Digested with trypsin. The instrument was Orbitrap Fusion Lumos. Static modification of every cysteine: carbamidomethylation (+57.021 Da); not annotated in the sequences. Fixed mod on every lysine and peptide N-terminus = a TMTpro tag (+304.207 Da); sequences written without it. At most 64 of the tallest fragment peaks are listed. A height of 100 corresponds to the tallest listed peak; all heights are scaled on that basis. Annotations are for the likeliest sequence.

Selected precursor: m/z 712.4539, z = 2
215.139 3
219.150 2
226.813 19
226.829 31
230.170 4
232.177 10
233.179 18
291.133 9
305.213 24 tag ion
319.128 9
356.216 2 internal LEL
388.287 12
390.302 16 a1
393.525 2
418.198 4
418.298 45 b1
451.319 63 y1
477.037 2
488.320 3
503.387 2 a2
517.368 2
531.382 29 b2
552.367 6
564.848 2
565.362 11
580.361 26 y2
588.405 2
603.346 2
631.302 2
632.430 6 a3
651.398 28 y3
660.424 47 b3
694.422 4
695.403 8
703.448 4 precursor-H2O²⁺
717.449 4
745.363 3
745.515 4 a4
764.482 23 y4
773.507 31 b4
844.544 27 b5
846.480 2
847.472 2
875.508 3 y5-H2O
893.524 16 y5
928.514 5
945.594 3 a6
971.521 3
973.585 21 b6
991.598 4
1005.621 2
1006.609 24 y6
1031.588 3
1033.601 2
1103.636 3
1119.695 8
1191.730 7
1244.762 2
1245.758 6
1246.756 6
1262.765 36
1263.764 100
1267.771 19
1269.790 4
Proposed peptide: LLELAEK
Confidence in the match: likely, 75%
Runners-up: ILEIAEK, long shot, 20%
Observed mass: 1422.893 Da